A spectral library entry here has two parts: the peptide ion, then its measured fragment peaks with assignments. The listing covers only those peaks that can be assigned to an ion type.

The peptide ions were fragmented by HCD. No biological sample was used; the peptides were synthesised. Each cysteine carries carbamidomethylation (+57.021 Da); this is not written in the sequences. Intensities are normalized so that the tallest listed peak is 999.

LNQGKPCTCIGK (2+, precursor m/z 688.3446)
101.0707 <101> (immonium Q)
129.1020 <249> (y1-H2O)
147.1128 <95> (y1)
171.1125 <100> (int IG)
186.1237 <116> (y2-H2O)
204.1336 <166> (y2)
211.1066 <109> (b2-NH3)
228.1340 <137> (b2)
243.1094 <104> (int NQ)
317.2141 <85> (y3)
356.1934 <84> (b3)
521.7272 <57> (b9-NH3++)
565.7752 <94> (y10-H2O++)
566.2721 <181> (y10-NH3++)
574.7818 <94> (y10++)
578.2908 <96> (y5)
631.8038 <188> (y11++)
679.8380 <62> (precursor-NH3++)
835.3790 <999> (y7)
963.4683 <79> (y8)
1020.4987 <217> (y9)
1059.4624 <103> (b9)
1130.5593 <74> (y10-H2O)
1131.5472 <86> (y10-NH3)
How sure: 99%